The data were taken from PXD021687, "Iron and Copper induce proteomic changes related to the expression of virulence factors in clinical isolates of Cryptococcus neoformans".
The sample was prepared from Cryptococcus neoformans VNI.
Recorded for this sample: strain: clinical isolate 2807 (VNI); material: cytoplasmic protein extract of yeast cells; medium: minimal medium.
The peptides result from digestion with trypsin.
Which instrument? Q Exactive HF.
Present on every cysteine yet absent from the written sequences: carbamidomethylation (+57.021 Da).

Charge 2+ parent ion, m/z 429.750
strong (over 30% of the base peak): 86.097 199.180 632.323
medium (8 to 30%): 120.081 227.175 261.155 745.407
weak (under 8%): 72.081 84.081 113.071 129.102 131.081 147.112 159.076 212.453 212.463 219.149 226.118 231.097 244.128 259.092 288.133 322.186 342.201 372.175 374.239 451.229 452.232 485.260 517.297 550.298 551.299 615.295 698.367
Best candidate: LLDE[+14.0157]LNK - high, 90%
Modified residues: methylation on E4
Calculated monoisotopic mass: 857.4858 Da
Explained intensity: 86%
Backbone bonds with an ion: 6 of 6
Observed mass: 857.485 Da
Residues the ladder does not order: none
Interpreted peaks:
imm(L/I)	86.10
a2+	199.18
y5+	632.32
b2+	227.18
y6+	745.41
y2+	261.16
internal DE[+14.0157]	259.09
y4+	517.30
y1-H2O+	129.10
y3+	374.24
internal LDE[+14.0157]	372.18
y1+	147.11
b3+	342.20
y2-NH3+	244.13
imm(K-NH3)	84.08
b4+	485.26
internal DE[+14.0157]-CO	231.10
y5-NH3+	615.30